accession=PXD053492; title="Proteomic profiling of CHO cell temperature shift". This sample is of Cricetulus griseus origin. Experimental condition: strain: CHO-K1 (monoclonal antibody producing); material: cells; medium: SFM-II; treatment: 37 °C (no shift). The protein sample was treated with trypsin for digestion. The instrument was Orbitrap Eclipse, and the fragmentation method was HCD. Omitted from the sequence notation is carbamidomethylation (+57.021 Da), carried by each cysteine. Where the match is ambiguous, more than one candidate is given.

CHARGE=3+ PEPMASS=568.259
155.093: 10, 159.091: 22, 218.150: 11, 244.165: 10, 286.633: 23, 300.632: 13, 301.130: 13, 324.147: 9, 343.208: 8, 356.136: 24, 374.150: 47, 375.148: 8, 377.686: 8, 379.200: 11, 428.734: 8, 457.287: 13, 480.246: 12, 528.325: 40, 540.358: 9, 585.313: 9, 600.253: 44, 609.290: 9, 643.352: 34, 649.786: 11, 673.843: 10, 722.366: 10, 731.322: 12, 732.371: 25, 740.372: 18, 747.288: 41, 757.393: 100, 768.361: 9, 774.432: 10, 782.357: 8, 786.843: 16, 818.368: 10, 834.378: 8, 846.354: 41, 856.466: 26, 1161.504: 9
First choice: IQYHEYM(ox)LEGFEK, 0.90
Intensity explained: 12%
Backbone bonds with an ion: 7 of 12
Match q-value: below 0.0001
Observed mass: 1701.755 Da
Residues whose order the peaks leave open: I1-Q2, E5-Y6, G10-K13
Peak labels: {"480.246": "y4", "609.290": "y5", "649.786": "y10++", "722.366": "y6", "731.322": "y11++", "786.843": "y12-NH3++", "834.378": "b6", "1161.504": "y9"}